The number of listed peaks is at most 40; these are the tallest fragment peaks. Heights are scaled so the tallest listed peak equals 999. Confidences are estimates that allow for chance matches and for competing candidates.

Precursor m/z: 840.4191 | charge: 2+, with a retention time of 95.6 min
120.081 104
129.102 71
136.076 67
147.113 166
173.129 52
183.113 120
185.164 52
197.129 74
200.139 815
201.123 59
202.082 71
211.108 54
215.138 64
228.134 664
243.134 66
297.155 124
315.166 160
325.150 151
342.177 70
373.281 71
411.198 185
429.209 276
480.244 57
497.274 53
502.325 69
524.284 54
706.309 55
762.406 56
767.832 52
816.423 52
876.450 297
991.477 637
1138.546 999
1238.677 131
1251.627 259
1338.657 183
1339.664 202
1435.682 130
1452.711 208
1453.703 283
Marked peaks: y_9 1138.55; a_2 200.14; b_2 228.13; y_8 991.48; y_7 876.45; y_12 M+1 1453.70; b_4 429.21; y_10 1251.63; y_12 1452.71; y_11 M+1 1339.66; b_4-H2O 411.20; y_11 1338.66; y_1 147.11; internal LNS 315.17; b_3-NH3 325.15; y_12-NH3 1435.68; internal LNS-H2O 297.16; internal SL-H2O 183.11; Imm-F 120.08; internal NS 202.08; y_3 373.28; y_1-H2O 129.10; b_3 342.18; y_4 502.33; internal EL 243.13; internal EL-CO 215.14; internal SL 201.12; y_6 762.41; b_2-NH3 211.11; b_5-H2O 524.28; internal SL-CO 173.13
What it could be:
#1 NLNSLFN[+0.9840]NMEELIK: high
Mods: deamidation on N7; Chemical formula: C73H118N18O25S; Calculated mass: 1678.8236 Da; Mass error: +0.0 ppm; Intensity explained: 92%; Protein: Kinesin-like protein KIF11 (KIF11, P52732); Residues: 537-550; Taxon: Homo sapiens; Observed mass: 1678.824 Da

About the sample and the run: The sample was obtained from Homo sapiens. Recorded for this sample: strain: A549; material: cells; treatment: TNF-alpha; extract: FLAG-TNF receptor complex pull-down, in-gel digestion; method: SILAC labelling; fraction: 2. Protease for the digest: trypsin. Which fragmentation method? HCD.